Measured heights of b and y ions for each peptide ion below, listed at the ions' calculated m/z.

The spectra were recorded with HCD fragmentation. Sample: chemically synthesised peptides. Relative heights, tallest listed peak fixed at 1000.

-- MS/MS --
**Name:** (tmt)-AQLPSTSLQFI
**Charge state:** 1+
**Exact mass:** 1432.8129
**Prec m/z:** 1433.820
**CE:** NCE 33
279.170 10 "y2"
301.207 200 "b1"
407.229 20 "y3"
429.266 930 "b2"
542.350 1000 "b3"
639.403 50 "b4"
726.435 160 "b5"
827.482 210 "b6"
892.477 160 "y8"
914.514 300 "b7"
1005.562 30 "y9"
1027.599 200 "b8"
1155.657 310 "b9"
1302.725 130 "b10"

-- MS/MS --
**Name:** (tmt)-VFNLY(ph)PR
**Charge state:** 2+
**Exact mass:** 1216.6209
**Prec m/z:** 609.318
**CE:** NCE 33
175.119 330 "y1"
272.172 520 "y2"
329.239 1000 "b1"
476.307 300 "b2"
515.201 190 "y3"
590.350 500 "b3"
628.285 220 "y4"
703.434 630 "b4"
742.328 270 "y5"
889.397 880 "y6"
946.464 750 "b5"

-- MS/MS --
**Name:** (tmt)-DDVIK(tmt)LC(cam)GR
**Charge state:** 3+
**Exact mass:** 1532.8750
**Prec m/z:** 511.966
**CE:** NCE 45
175.119 330 "y1"
232.140 150 "y2"
345.197 290 "b1"
392.171 130 "y3"
431.760 30 "y5(2+)"
460.224 1000 "b2"
488.302 30 "y6(2+)"
505.255 150 "y4"
515.321 370 "b5(2+)"
537.836 130 "y7(2+)"
559.292 540 "b3"
571.863 40 "b6(2+)"
595.350 90 "y8(2+)"
672.377 280 "b4"
862.513 40 "y5"
975.597 30 "y6"

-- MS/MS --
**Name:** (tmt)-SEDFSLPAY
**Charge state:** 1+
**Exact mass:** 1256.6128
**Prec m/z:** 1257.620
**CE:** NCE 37
253.118 10 "y2"
317.202 70 "b1"
350.171 40 "y3"
446.245 110 "b2"
561.272 1000 "b3"
708.340 430 "b4"
795.372 650 "b5"
908.456 80 "b6"
1005.509 10 "b7"

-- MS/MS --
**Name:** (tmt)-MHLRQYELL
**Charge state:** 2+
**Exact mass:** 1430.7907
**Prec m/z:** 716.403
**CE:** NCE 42
132.102 100 "y1"
245.186 100 "y2"
361.211 600 "b1"
384.231 640 "b4(2+)"
448.260 170 "b5(2+)"
498.270 1000 "b2"
529.792 110 "b6(2+)"
594.313 500 "b7(2+)"
611.354 350 "b3"
650.855 60 "b8(2+)"
767.455 110 "b4"
821.452 170 "y6"
934.536 150 "y7"
1071.595 230 "y8"

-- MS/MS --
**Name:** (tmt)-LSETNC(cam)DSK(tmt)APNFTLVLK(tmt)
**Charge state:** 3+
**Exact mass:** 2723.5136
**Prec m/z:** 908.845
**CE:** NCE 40
343.254 530 "b1"
376.276 1000 "y1"
430.286 260 "b2"
489.360 760 "y2"
532.339 60 "y7(2+)"
559.329 340 "b3"
588.428 380 "y3"
660.377 140 "b4"
701.512 250 "y4"
747.387 460 "b9(2+)"
774.419 180 "b5"
782.906 250 "b10(2+)"
795.013 20 "y10(2+)"
802.560 220 "y5"
831.432 20 "b11(2+)"
838.529 140 "y11(2+)"
888.454 190 "b12(2+)"
934.450 80 "b6"
961.988 70 "b13(2+)"
1012.512 140 "b14(2+)"
1049.477 530 "b7"
1069.054 50 "b15(2+)"
1083.603 30 "y15(2+)"
1136.509 150 "b8"
1160.724 330 "y8"
1191.641 20 "y17(2+)"
1231.761 100 "y9"
1493.767 50 "b9"
1564.804 40 "b10"

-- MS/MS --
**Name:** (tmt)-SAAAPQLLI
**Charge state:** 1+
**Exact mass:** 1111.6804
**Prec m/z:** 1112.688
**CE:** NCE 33
245.186 10 "y2"
317.202 100 "b1"
388.239 210 "b2"
459.276 640 "b3"
530.314 1000 "b4"
583.381 70 "y5"
627.366 30 "b5"
755.425 170 "b6"
868.509 130 "b7"
981.593 40 "b8"